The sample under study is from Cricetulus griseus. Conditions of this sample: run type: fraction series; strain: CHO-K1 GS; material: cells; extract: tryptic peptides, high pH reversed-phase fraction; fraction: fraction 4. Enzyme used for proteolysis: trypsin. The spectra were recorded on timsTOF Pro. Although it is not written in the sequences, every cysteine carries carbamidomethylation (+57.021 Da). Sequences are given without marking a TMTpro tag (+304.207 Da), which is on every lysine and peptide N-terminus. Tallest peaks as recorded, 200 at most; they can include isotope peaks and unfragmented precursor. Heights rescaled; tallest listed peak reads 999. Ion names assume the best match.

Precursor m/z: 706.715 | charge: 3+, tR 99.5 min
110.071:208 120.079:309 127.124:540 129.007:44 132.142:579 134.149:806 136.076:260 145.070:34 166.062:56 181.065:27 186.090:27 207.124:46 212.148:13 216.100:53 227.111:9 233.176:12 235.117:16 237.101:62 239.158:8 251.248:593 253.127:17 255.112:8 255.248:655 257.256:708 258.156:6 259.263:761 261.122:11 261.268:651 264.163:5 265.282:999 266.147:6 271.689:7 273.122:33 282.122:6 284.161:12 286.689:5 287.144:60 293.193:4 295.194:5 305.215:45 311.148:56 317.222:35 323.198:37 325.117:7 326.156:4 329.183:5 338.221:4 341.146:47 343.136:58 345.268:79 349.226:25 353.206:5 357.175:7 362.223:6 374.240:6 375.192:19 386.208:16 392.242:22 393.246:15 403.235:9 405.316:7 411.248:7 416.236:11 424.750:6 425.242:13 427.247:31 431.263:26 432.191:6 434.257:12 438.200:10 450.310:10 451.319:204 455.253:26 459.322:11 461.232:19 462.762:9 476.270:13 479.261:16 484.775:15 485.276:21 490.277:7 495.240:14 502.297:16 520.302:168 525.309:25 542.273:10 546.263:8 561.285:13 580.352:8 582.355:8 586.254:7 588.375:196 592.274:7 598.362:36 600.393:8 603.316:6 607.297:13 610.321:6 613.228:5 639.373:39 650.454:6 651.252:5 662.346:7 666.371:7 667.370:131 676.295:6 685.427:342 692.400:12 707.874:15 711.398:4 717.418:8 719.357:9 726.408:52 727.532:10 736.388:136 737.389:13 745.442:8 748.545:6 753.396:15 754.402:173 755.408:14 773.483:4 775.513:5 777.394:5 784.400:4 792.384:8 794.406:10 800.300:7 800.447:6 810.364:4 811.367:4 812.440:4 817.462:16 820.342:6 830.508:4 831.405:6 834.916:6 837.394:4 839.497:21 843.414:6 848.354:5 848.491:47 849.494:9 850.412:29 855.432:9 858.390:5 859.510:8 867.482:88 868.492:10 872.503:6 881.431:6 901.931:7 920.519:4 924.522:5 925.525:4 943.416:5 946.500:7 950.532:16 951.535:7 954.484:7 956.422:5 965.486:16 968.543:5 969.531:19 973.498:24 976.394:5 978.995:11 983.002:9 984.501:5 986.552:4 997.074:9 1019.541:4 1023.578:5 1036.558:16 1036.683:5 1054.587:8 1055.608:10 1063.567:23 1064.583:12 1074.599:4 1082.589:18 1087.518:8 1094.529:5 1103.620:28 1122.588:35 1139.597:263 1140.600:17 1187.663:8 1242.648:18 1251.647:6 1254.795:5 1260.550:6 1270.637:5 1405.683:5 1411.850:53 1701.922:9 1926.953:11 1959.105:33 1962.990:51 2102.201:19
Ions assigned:
* 134.15 = tag reporter
* 132.14 = tag reporter
* 127.12 = tag reporter
* 685.43 = y3
* 120.08 = Imm-F
* 1139.60 = b8
* 136.08 = Imm-Y
* 110.07 = Imm-H
* 451.32 = y1
* 588.38 = y2
* 754.40 = b4
* 520.30 = b2
* 736.39 = b4-H2O
* 667.37 = b3
* 867.48 = b5
* 726.41 = a4
* 848.49 = y4
* 305.22 = cleaved tag
* 639.37 = a3
* 392.24 = b1
* 1242.65 = a9
* 1140.60 = b8 iso1
* 502.30 = b2-H2O
* 1036.56 = y6
* 950.53 = b6-H2O
* 755.41 = b4 iso1
* 737.39 = b4-H2O iso1
* 416.24 = y4-NH3^2
* 868.49 = b5 iso1
* 855.43 = y12-NH3^2
* 849.49 = y4 iso1
* 951.54 = b6-H2O iso1
* 424.75 = y4^2
* 1251.65 = y8
* 329.18 = internal LTN
* 1270.64 = b9
* 968.54 = b6
Top candidate: SQFSLTNGMYPHK (99%)
Mods: only the fixed ones; Molecular formula: C83[13C]14H150N20[15N]4O26S; Monoisotopic mass: 2117.1225 Da; Intensity explained: 42%; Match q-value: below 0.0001; Stretches of unproven order: none